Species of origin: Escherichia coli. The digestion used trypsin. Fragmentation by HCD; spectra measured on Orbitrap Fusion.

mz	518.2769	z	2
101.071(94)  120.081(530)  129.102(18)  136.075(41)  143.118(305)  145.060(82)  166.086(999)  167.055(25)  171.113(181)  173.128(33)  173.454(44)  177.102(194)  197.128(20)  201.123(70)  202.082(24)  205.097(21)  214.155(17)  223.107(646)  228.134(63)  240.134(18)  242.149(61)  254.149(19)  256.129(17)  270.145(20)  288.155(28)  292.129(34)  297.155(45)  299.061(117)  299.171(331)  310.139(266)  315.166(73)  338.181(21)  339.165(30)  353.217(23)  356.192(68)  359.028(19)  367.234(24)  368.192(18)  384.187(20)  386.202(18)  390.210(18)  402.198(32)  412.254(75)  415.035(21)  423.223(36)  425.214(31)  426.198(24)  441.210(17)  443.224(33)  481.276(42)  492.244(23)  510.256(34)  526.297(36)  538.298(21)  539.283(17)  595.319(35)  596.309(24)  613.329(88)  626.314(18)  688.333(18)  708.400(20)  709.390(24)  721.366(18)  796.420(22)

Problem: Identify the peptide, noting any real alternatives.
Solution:
  AVQLNSLSGF | 0.99

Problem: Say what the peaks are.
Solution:
immonium Q	101.07
immonium F	120.08
a2	143.12
int(SG)	145.06
y1	166.09
b2	171.11
int(SL-CO)	173.13
int(SL)	201.12
int(NS)	202.08
y2-H2O	205.10
int(QL-CO)	214.16
y2	223.11
int(VQ)	228.13
int(QL)	242.15
int(SLS-H2O)	270.15
int(SLS)	288.16
y3-H2O	292.13
int(LNS-H2O)	297.16
b3	299.17
y3	310.14
int(LNS)	315.17
int(QLN)	356.19
int(NSLS)	402.20
b4	412.25
y4	423.22
int(QLNS)	443.22
y5-H2O	492.24
y5	510.26
b5	526.30
b6-H2O	595.32
b6-NH3	596.31
b6	613.33
b7-H2O	708.40
b7-NH3	709.39
b8-NH3	796.42

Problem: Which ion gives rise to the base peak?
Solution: The peak at m/z 166.086 is y1: the last residue (F), charge 1+.